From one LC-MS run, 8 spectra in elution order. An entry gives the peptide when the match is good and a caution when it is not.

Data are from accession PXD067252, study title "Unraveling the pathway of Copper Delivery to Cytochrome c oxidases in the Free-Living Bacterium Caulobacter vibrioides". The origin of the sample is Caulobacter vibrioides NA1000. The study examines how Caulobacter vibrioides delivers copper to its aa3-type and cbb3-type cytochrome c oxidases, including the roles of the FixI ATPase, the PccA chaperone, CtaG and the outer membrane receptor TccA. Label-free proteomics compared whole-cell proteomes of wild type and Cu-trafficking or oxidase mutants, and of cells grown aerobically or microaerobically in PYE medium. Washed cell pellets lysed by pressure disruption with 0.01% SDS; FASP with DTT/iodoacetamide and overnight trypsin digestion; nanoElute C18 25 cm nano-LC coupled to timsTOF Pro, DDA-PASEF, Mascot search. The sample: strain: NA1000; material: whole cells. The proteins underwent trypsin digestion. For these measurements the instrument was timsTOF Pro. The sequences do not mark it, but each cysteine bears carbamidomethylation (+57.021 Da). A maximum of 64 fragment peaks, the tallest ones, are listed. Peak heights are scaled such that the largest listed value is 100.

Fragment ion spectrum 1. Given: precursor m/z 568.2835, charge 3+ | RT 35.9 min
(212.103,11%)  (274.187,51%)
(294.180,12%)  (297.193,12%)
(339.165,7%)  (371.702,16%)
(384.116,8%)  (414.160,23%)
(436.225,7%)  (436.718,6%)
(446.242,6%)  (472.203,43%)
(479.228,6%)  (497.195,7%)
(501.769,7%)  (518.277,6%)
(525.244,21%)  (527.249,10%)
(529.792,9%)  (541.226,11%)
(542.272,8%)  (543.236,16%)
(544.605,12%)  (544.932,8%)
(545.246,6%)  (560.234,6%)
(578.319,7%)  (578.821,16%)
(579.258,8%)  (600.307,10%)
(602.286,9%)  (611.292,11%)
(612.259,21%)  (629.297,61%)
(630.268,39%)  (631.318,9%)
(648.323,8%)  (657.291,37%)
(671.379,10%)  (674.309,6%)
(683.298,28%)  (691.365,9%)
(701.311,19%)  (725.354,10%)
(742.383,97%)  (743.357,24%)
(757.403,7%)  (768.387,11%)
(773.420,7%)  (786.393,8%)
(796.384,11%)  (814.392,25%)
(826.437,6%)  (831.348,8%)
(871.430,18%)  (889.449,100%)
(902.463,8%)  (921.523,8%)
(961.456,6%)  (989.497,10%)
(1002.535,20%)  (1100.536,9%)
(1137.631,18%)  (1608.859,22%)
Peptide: APTSADSALFLSNGD[-18.0106]VR (65%); APTSADSALFLS[-18.0106]NGDVR (15%)
Same sequence; the site is what is uncertain.
Peak identities (first sequence):
(212.103,11%)(?)  (274.187,51%)(y2)
(294.180,12%)(?)  (297.193,12%)(?)
(339.165,7%)(b4-H2O)  (371.702,16%)(y7 2+)
(384.116,8%)(?)  (414.160,23%)(?)
(436.225,7%)(y8-H2O 2+)  (436.718,6%)(y8-NH3 2+)
(446.242,6%)(?)  (472.203,43%)(int PTSAD)
(479.228,6%)(?)  (497.195,7%)(?)
(501.769,7%)(y9 2+)  (518.277,6%)(?)
(525.244,21%)(y5-NH3)  (527.249,10%)(?)
(529.792,9%)(?)  (541.226,11%)(?)
(542.272,8%)(y5)  (543.236,16%)(b6)
(544.605,12%)(y16 3+)  (544.932,8%)(?)
(545.246,6%)(?)  (560.234,6%)(?)
(578.319,7%)(?)  (578.821,16%)(?)
(579.258,8%)(?)  (600.307,10%)(?)
(602.286,9%)(?)  (611.292,11%)(y6-H2O)
(612.259,21%)(b7-H2O)  (629.297,61%)(y6)
(630.268,39%)(b7)  (631.318,9%)(?)
(648.323,8%)(?)  (657.291,37%)(?)
(671.379,10%)(?)  (674.309,6%)(?)
(683.298,28%)(b8-H2O)  (691.365,9%)(?)
(701.311,19%)(b8)  (725.354,10%)(y7-NH3)
(742.383,97%)(y7)  (743.357,24%)(?)
(757.403,7%)(?)  (768.387,11%)(?)
(773.420,7%)(?)  (786.393,8%)(a9)
(796.384,11%)(b9-H2O)  (814.392,25%)(b9)
(826.437,6%)(?)  (831.348,8%)(?)
(871.430,18%)(y8-H2O)  (889.449,100%)(y8)
(902.463,8%)(?)  (921.523,8%)(?)
(961.456,6%)(b10)  (989.497,10%)(?)
(1002.535,20%)(y9)  (1100.536,9%)(?)
(1137.631,18%)(?)  (1608.859,22%)(?)

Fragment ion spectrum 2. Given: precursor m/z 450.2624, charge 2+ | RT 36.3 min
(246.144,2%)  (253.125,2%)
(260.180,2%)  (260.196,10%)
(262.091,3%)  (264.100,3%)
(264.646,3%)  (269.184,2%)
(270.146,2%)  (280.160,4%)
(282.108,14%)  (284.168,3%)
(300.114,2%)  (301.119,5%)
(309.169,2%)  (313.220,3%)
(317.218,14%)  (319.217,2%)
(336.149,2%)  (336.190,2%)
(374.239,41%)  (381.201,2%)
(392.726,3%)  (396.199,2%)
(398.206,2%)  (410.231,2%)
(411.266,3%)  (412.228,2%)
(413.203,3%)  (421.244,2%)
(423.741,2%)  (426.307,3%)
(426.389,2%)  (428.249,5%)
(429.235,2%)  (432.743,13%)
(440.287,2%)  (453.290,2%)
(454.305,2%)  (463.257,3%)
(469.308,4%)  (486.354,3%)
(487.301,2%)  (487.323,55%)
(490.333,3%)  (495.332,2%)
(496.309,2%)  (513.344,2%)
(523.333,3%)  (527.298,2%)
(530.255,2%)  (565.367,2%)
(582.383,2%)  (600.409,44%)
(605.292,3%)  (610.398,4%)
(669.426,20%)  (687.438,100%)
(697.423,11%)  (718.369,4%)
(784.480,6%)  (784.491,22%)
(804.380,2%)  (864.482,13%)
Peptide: DPSLLGGLK (99%)
Peak identities:
(246.144,2%)(?)  (253.125,2%)(?)
(260.180,2%)(?)  (260.196,10%)(y2)
(262.091,3%)(?)  (264.100,3%)(?)
(264.646,3%)(?)  (269.184,2%)(?)
(270.146,2%)(?)  (280.160,4%)(?)
(282.108,14%)(b3-H2O)  (284.168,3%)(?)
(300.114,2%)(?)  (301.119,5%)(?)
(309.169,2%)(?)  (313.220,3%)(?)
(317.218,14%)(y3)  (319.217,2%)(?)
(336.149,2%)(?)  (336.190,2%)(?)
(374.239,41%)(y4)  (381.201,2%)(?)
(392.726,3%)(?)  (396.199,2%)(?)
(398.206,2%)(?)  (410.231,2%)(?)
(411.266,3%)(?)  (412.228,2%)(?)
(413.203,3%)(b4)  (421.244,2%)(?)
(423.741,2%)(?)  (426.307,3%)(?)
(426.389,2%)(?)  (428.249,5%)(?)
(429.235,2%)(?)  (432.743,13%)(?)
(440.287,2%)(?)  (453.290,2%)(?)
(454.305,2%)(?)  (463.257,3%)(?)
(469.308,4%)(?)  (486.354,3%)(?)
(487.301,2%)(?)  (487.323,55%)(y5)
(490.333,3%)(?)  (495.332,2%)(?)
(496.309,2%)(?)  (513.344,2%)(?)
(523.333,3%)(?)  (527.298,2%)(?)
(530.255,2%)(?)  (565.367,2%)(?)
(582.383,2%)(?)  (600.409,44%)(y6)
(605.292,3%)(?)  (610.398,4%)(?)
(669.426,20%)(y7-H2O)  (687.438,100%)(y7)
(697.423,11%)(?)  (718.369,4%)(?)
(784.480,6%)(?)  (784.491,22%)(y8)
(804.380,2%)(?)  (864.482,13%)(?)

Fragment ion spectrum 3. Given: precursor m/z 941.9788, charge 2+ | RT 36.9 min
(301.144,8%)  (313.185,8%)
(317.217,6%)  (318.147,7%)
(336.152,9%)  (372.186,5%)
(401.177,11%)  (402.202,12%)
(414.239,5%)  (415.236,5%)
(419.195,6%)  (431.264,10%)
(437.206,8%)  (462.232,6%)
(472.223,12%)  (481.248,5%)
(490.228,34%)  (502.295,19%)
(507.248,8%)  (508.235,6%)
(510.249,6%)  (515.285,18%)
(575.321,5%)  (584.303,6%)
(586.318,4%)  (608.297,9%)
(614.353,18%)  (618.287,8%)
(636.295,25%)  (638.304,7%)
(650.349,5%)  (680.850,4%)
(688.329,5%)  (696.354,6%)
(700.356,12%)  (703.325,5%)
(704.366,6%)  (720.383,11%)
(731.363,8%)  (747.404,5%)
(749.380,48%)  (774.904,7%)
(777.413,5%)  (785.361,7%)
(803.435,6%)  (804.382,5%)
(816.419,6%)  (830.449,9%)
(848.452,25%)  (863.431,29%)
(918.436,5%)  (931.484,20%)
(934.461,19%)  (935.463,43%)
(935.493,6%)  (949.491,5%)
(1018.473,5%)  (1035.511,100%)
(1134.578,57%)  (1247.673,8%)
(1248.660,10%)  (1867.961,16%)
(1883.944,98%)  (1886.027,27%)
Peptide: AYTTAQLVTAYTN[-17.0265]ANLGK (70%)
Peak identities:
(301.144,8%)(?)  (313.185,8%)(int AQL)
(317.217,6%)(y3)  (318.147,7%)(b3-H2O)
(336.152,9%)(b3)  (372.186,5%)(?)
(401.177,11%)(?)  (402.202,12%)(?)
(414.239,5%)(y4-NH3)  (415.236,5%)(?)
(419.195,6%)(b4-H2O)  (431.264,10%)(y4)
(437.206,8%)(b4)  (462.232,6%)(?)
(472.223,12%)(?)  (481.248,5%)(?)
(490.228,34%)(b5-H2O)  (502.295,19%)(y5)
(507.248,8%)(?)  (508.235,6%)(b5)
(510.249,6%)(?)  (515.285,18%)(?)
(575.321,5%)(?)  (584.303,6%)(?)
(586.318,4%)(?)  (608.297,9%)(?)
(614.353,18%)(?)  (618.287,8%)(b6-H2O)
(636.295,25%)(b6)  (638.304,7%)(?)
(650.349,5%)(?)  (680.850,4%)(?)
(688.329,5%)(?)  (696.354,6%)(?)
(700.356,12%)(y7)  (703.325,5%)(?)
(704.366,6%)(?)  (720.383,11%)(?)
(731.363,8%)(b7-H2O)  (747.404,5%)(?)
(749.380,48%)(b7)  (774.904,7%)(?)
(777.413,5%)(?)  (785.361,7%)(?)
(803.435,6%)(?)  (804.382,5%)(?)
(816.419,6%)(y16-NH3 2+)  (830.449,9%)(b8-H2O)
(848.452,25%)(b8)  (863.431,29%)(y8)
(918.436,5%)(?)  (931.484,20%)(b9-H2O)
(934.461,19%)(y9)  (935.463,43%)(?)
(935.493,6%)(?)  (949.491,5%)(b9)
(1018.473,5%)(y10-NH3)  (1035.511,100%)(y10)
(1134.578,57%)(y11)  (1247.673,8%)(y12)
(1248.660,10%)(?)  (1867.961,16%)(?)
(1883.944,98%)(?)  (1886.027,27%)(?)

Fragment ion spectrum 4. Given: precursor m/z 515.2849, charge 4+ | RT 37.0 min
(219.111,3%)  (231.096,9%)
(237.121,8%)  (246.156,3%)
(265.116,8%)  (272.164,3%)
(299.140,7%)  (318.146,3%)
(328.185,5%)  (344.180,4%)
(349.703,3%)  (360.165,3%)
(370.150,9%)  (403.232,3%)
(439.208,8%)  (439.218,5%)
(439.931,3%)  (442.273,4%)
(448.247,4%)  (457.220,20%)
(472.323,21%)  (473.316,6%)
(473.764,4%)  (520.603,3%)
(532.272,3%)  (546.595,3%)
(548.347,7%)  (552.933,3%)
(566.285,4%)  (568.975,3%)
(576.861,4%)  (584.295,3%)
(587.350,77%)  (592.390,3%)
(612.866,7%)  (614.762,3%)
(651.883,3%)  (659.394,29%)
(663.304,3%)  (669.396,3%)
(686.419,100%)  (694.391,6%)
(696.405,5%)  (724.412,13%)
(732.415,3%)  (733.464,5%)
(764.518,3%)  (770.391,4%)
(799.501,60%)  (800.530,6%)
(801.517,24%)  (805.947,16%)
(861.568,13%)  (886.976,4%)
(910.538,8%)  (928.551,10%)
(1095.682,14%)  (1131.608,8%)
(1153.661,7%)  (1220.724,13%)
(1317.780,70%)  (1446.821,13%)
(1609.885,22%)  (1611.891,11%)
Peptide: ALTYYEPGLRPVLKPHGF (90%)
Peak identities:
(219.111,3%)(?)  (231.096,9%)(?)
(237.121,8%)(?)  (246.156,3%)(?)
(265.116,8%)(?)  (272.164,3%)(?)
(299.140,7%)(?)  (318.146,3%)(?)
(328.185,5%)(?)  (344.180,4%)(?)
(349.703,3%)(y6 2+)  (360.165,3%)(y3)
(370.150,9%)(?)  (403.232,3%)(?)
(439.208,8%)(y4-H2O)  (439.218,5%)(?)
(439.931,3%)(y12 3+)  (442.273,4%)(?)
(448.247,4%)(?)  (457.220,20%)(y4)
(472.323,21%)(?)  (473.316,6%)(?)
(473.764,4%)(?)  (520.603,3%)(?)
(532.272,3%)(?)  (546.595,3%)(?)
(548.347,7%)(?)  (552.933,3%)(?)
(566.285,4%)(?)  (568.975,3%)(?)
(576.861,4%)(?)  (584.295,3%)(?)
(587.350,77%)(?)  (592.390,3%)(?)
(612.866,7%)(?)  (614.762,3%)(?)
(651.883,3%)(?)  (659.394,29%)(y12 2+)
(663.304,3%)(?)  (669.396,3%)(?)
(686.419,100%)(?)  (694.391,6%)(?)
(696.405,5%)(?)  (724.412,13%)(?)
(732.415,3%)(?)  (733.464,5%)(?)
(764.518,3%)(?)  (770.391,4%)(?)
(799.501,60%)(?)  (800.530,6%)(?)
(801.517,24%)(?)  (805.947,16%)(?)
(861.568,13%)(?)  (886.976,4%)(y15 2+)
(910.538,8%)(?)  (928.551,10%)(?)
(1095.682,14%)(?)  (1131.608,8%)(?)
(1153.661,7%)(?)  (1220.724,13%)(y11)
(1317.780,70%)(y12)  (1446.821,13%)(y13)
(1609.885,22%)(y14)  (1611.891,11%)(?)

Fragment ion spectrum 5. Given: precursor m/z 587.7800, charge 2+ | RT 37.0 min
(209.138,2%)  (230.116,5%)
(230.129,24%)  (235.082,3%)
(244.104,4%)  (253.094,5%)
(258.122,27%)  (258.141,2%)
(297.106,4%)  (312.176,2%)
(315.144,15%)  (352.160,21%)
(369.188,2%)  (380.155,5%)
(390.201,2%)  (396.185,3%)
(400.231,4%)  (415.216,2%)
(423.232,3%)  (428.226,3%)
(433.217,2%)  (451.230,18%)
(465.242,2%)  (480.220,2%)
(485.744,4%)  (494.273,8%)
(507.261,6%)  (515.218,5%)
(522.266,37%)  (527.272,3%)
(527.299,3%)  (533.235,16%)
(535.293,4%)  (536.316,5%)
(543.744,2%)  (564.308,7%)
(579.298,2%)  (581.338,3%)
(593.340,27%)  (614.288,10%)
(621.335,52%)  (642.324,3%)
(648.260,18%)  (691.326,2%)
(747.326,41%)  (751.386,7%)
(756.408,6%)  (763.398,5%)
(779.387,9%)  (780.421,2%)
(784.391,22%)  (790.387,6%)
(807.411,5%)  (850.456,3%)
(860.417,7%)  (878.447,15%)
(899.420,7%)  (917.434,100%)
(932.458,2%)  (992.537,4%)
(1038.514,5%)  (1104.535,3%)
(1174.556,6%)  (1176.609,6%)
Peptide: AWGLVDHVYD (99%)
Peak identities:
(209.138,2%)(?)  (230.116,5%)(?)
(230.129,24%)(a2)  (235.082,3%)(?)
(244.104,4%)(?)  (253.094,5%)(int DH)
(258.122,27%)(b2)  (258.141,2%)(?)
(297.106,4%)(y2)  (312.176,2%)(?)
(315.144,15%)(b3)  (352.160,21%)(int VDH)
(369.188,2%)(?)  (380.155,5%)(?)
(390.201,2%)(b7 2+)  (396.185,3%)(?)
(400.231,4%)(a4)  (415.216,2%)(?)
(423.232,3%)(?)  (428.226,3%)(b4)
(433.217,2%)(?)  (451.230,18%)(int VDHV)
(465.242,2%)(int LVDH)  (480.220,2%)(?)
(485.744,4%)(?)  (494.273,8%)(?)
(507.261,6%)(?)  (515.218,5%)(y4-H2O)
(522.266,37%)(?)  (527.272,3%)(?)
(527.299,3%)(b5)  (533.235,16%)(y4)
(535.293,4%)(?)  (536.316,5%)(?)
(543.744,2%)(?)  (564.308,7%)(?)
(579.298,2%)(?)  (581.338,3%)(?)
(593.340,27%)(?)  (614.288,10%)(?)
(621.335,52%)(?)  (642.324,3%)(b6)
(648.260,18%)(y5)  (691.326,2%)(?)
(747.326,41%)(y6)  (751.386,7%)(a7)
(756.408,6%)(?)  (763.398,5%)(?)
(779.387,9%)(b7)  (780.421,2%)(?)
(784.391,22%)(?)  (790.387,6%)(?)
(807.411,5%)(?)  (850.456,3%)(a8)
(860.417,7%)(y7)  (878.447,15%)(b8)
(899.420,7%)(y8-H2O)  (917.434,100%)(y8)
(932.458,2%)(?)  (992.537,4%)(?)
(1038.514,5%)(?)  (1104.535,3%)(?)
(1174.556,6%)(prec)  (1176.609,6%)(?)

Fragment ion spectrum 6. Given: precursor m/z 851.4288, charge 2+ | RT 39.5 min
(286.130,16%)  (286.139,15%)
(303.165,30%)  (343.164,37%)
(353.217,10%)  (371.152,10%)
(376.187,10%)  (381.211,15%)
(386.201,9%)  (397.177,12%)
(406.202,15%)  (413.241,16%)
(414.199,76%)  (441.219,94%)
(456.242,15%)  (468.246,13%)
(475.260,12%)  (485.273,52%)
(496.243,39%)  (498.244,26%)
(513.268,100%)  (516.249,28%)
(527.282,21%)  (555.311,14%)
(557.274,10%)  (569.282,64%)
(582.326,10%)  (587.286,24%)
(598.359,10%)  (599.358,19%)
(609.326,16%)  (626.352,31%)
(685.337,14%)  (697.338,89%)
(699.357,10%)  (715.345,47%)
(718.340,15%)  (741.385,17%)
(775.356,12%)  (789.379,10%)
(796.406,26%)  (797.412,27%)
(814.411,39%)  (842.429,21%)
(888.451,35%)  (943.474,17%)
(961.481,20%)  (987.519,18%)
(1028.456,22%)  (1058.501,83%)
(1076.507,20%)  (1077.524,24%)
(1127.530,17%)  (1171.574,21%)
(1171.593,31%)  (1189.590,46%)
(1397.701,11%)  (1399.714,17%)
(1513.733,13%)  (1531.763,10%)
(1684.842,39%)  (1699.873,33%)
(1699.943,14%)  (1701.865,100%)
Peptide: AVDQVLDFVQAGST[-18.0106]GGR (50%); AVDQVLDFVQAGS[-18.0106]TGGR (35%)
Same sequence; the site is what is uncertain.
Peak identities (first sequence):
(286.130,16%)(?)  (286.139,15%)(b3)
(303.165,30%)(?)  (343.164,37%)(?)
(353.217,10%)(?)  (371.152,10%)(?)
(376.187,10%)(int LDF)  (381.211,15%)(?)
(386.201,9%)(a4)  (397.177,12%)(b4-NH3)
(406.202,15%)(?)  (413.241,16%)(?)
(414.199,76%)(b4)  (441.219,94%)(y5-H2O)
(456.242,15%)(int DQVL)  (468.246,13%)(?)
(475.260,12%)(?)  (485.273,52%)(a5)
(496.243,39%)(b5-NH3)  (498.244,26%)(y6-H2O)
(513.268,100%)(b5)  (516.249,28%)(y6)
(527.282,21%)(?)  (555.311,14%)(?)
(557.274,10%)(?)  (569.282,64%)(y7-H2O)
(582.326,10%)(?)  (587.286,24%)(y7)
(598.359,10%)(?)  (599.358,19%)(?)
(609.326,16%)(b6-NH3)  (626.352,31%)(b6)
(685.337,14%)(?)  (697.338,89%)(y8-H2O)
(699.357,10%)(?)  (715.345,47%)(y8)
(718.340,15%)(?)  (741.385,17%)(b7)
(775.356,12%)(?)  (789.379,10%)(?)
(796.406,26%)(y9-H2O)  (797.412,27%)(y9-H2O iso1)
(814.411,39%)(y9)  (842.429,21%)(prec-H2O 2+)
(888.451,35%)(b8)  (943.474,17%)(y10-H2O)
(961.481,20%)(y10)  (987.519,18%)(b9)
(1028.456,22%)(?)  (1058.501,83%)(y11-H2O)
(1076.507,20%)(y11)  (1077.524,24%)(?)
(1127.530,17%)(?)  (1171.574,21%)(?)
(1171.593,31%)(y12-H2O)  (1189.590,46%)(y12)
(1397.701,11%)(?)  (1399.714,17%)(y14-NH3)
(1513.733,13%)(y15-H2O)  (1531.763,10%)(y15)
(1684.842,39%)(?)  (1699.873,33%)(?)
(1699.943,14%)(?)  (1701.865,100%)(?)

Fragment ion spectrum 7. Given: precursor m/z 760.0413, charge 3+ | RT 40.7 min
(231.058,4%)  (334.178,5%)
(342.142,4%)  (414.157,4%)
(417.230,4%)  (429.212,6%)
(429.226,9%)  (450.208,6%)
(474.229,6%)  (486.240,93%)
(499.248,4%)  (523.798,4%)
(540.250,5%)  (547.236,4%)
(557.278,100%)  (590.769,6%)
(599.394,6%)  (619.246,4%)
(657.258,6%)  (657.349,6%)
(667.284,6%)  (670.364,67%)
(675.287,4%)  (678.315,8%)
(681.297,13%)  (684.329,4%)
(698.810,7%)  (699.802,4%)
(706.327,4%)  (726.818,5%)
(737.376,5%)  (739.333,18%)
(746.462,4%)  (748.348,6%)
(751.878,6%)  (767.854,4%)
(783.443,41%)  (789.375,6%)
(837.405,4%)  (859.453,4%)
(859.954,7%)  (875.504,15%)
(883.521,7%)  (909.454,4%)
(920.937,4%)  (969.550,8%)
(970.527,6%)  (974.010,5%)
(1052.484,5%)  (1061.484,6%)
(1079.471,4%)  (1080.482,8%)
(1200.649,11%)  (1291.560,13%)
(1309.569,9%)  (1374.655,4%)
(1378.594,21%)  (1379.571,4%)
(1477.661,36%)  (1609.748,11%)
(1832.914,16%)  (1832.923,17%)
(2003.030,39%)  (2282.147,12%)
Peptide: IGYASADQSWTESVLLAGQS[-18.0106]GR (35%)
Peak identities:
(231.058,4%)(?)  (334.178,5%)(b3)
(342.142,4%)(?)  (414.157,4%)(?)
(417.230,4%)(?)  (429.212,6%)(?)
(429.226,9%)(y4)  (450.208,6%)(?)
(474.229,6%)(b5-H2O)  (486.240,93%)(y5)
(499.248,4%)(?)  (523.798,4%)(?)
(540.250,5%)(y6-NH3)  (547.236,4%)(?)
(557.278,100%)(y6)  (590.769,6%)(?)
(599.394,6%)(?)  (619.246,4%)(?)
(657.258,6%)(?)  (657.349,6%)(?)
(667.284,6%)(?)  (670.364,67%)(y7)
(675.287,4%)(?)  (678.315,8%)(b7)
(681.297,13%)(?)  (684.329,4%)(?)
(698.810,7%)(?)  (699.802,4%)(?)
(706.327,4%)(?)  (726.818,5%)(?)
(737.376,5%)(?)  (739.333,18%)(?)
(746.462,4%)(?)  (748.348,6%)(?)
(751.878,6%)(?)  (767.854,4%)(?)
(783.443,41%)(y8)  (789.375,6%)(?)
(837.405,4%)(?)  (859.453,4%)(?)
(859.954,7%)(?)  (875.504,15%)(?)
(883.521,7%)(?)  (909.454,4%)(?)
(920.937,4%)(?)  (969.550,8%)(y10)
(970.527,6%)(?)  (974.010,5%)(?)
(1052.484,5%)(?)  (1061.484,6%)(b10-H2O)
(1079.471,4%)(b10)  (1080.482,8%)(?)
(1200.649,11%)(?)  (1291.560,13%)(b12-H2O)
(1309.569,9%)(b12)  (1374.655,4%)(?)
(1378.594,21%)(b13-H2O)  (1379.571,4%)(b13-NH3)
(1477.661,36%)(b14-H2O)  (1609.748,11%)(?)
(1832.914,16%)(?)  (1832.923,17%)(?)
(2003.030,39%)(?)  (2282.147,12%)(?)

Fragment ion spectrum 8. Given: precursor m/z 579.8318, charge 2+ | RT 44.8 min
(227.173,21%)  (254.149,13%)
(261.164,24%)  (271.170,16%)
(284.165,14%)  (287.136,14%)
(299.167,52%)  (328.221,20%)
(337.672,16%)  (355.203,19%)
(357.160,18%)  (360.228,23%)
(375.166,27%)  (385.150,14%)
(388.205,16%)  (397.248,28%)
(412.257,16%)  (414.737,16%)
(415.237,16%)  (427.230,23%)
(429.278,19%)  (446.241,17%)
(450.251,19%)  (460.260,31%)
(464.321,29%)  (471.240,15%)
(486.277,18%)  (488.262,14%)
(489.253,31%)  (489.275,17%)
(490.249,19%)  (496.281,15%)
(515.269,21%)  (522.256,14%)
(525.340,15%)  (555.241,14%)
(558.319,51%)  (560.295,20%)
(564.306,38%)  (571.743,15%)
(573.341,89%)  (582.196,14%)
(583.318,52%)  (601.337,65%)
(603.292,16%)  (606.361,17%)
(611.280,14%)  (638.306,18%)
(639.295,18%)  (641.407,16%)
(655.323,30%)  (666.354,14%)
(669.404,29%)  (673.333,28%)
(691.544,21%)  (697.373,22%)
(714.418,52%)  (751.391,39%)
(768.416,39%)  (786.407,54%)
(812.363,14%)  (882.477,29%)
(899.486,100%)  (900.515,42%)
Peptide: ILCTLINALQ (95%)
Peak identities:
(227.173,21%)(b2)  (254.149,13%)(?)
(261.164,24%)(?)  (271.170,16%)(?)
(284.165,14%)(?)  (287.136,14%)(?)
(299.167,52%)(int INA)  (328.221,20%)(int TLI)
(337.672,16%)(?)  (355.203,19%)(?)
(357.160,18%)(?)  (360.228,23%)(?)
(375.166,27%)(int LCT)  (385.150,14%)(?)
(388.205,16%)(?)  (397.248,28%)(?)
(412.257,16%)(?)  (414.737,16%)(?)
(415.237,16%)(?)  (427.230,23%)(y4-H2O)
(429.278,19%)(?)  (446.241,17%)(?)
(450.251,19%)(?)  (460.260,31%)(?)
(464.321,29%)(?)  (471.240,15%)(?)
(486.277,18%)(?)  (488.262,14%)(b4)
(489.253,31%)(?)  (489.275,17%)(?)
(490.249,19%)(?)  (496.281,15%)(?)
(515.269,21%)(?)  (522.256,14%)(?)
(525.340,15%)(?)  (555.241,14%)(?)
(558.319,51%)(y5)  (560.295,20%)(?)
(564.306,38%)(?)  (571.743,15%)(?)
(573.341,89%)(a5)  (582.196,14%)(?)
(583.318,52%)(b5-H2O)  (601.337,65%)(b5)
(603.292,16%)(?)  (606.361,17%)(?)
(611.280,14%)(?)  (638.306,18%)(?)
(639.295,18%)(?)  (641.407,16%)(?)
(655.323,30%)(?)  (666.354,14%)(?)
(669.404,29%)(?)  (673.333,28%)(?)
(691.544,21%)(?)  (697.373,22%)(?)
(714.418,52%)(b6)  (751.391,39%)(?)
(768.416,39%)(?)  (786.407,54%)(?)
(812.363,14%)(?)  (882.477,29%)(b8-NH3)
(899.486,100%)(b8)  (900.515,42%)(?)